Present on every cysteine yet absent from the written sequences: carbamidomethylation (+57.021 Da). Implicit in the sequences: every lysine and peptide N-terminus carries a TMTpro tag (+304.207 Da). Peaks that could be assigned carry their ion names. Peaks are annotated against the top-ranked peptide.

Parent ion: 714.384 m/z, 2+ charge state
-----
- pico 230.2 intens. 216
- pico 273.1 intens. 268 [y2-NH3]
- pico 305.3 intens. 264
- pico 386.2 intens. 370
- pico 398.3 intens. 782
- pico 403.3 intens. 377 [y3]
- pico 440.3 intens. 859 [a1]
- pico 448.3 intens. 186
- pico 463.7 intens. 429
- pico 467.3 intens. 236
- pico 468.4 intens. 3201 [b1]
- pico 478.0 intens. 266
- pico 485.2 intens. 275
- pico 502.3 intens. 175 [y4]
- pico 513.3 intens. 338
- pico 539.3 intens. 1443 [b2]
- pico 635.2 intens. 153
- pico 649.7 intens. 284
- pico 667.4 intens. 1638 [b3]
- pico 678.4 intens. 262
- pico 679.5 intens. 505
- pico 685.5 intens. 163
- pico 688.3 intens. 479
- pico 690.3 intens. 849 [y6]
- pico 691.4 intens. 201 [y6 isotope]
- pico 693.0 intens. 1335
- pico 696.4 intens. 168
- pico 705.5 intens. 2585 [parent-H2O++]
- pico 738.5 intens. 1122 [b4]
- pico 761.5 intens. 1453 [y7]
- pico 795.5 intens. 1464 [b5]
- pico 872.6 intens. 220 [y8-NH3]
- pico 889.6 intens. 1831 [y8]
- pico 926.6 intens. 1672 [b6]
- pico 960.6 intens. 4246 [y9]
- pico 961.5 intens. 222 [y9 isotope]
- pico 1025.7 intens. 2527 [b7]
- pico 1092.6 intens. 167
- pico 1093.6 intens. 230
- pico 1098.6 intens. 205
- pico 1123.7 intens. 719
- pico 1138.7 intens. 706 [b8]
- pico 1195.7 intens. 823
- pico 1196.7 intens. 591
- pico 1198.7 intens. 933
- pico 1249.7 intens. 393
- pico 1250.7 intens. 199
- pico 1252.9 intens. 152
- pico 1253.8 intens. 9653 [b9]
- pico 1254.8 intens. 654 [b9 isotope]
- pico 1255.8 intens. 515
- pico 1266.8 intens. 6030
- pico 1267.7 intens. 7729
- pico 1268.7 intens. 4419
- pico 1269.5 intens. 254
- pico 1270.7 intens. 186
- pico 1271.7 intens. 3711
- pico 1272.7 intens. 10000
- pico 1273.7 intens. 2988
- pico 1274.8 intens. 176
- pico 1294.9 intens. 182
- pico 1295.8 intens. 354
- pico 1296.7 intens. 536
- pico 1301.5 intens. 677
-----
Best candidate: YAQAGMVLDR
Chance of being right: 99%
Modifications: only the fixed ones
Molecular formula: C56[13C]7H103N15[15N]2O18S
Share of listed intensity explained: 43%
Bonds covered: 9 of 9
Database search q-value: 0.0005
Source protein: Endonuclease (DEJ46_29215, A0A5P2AWP7)
Position in protein: 140-149
Species: Streptomyces venezuelae
Observed mass: 1426.753 Da

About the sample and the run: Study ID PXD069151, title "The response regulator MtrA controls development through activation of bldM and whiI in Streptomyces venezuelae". The sample originates from Streptomyces venezuelae. The sample: strain: NRRL B-65442; material: mycelium from agar colonies; time: 5 days; mixed channels: wild type and mtrA deletion, each on MYM agar and R2YE agar; genome: NZ_CP018074.1. Digestion: trypsin. MS instrument: Orbitrap Eclipse | fragmentation: CID. Fragment masses are of low resolution, good to about 0.5 m/z.